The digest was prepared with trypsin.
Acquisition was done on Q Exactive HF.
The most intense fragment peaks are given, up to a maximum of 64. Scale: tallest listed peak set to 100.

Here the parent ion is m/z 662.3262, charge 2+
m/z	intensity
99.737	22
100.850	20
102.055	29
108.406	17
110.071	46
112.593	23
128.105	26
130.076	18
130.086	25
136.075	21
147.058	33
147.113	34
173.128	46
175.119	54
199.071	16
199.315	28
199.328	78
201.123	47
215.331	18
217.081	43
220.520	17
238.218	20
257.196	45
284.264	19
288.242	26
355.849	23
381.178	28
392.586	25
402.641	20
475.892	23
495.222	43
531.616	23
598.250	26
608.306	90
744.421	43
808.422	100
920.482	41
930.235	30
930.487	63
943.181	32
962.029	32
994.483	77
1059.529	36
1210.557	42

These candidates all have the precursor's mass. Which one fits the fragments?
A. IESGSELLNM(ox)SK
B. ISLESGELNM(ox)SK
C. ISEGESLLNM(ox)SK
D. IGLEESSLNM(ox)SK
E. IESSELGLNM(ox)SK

Best fit: C
Matched b and y fragment ions: 6 for A, 6 for B, 8 for C, 5 for D and 6 for E.

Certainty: 0.99
Marked peaks: y7 at 808.422, y5 at 608.306, y9 at 994.483, y9-64 at 930.487, b2 at 201.123, a2 at 173.128, y7-64 at 744.421, y4 at 495.222, y11 at 1210.557, y10-64 at 1059.529, y1 at 147.113, imm. E at 102.055, y3 at 381.178, y1-17 at 130.086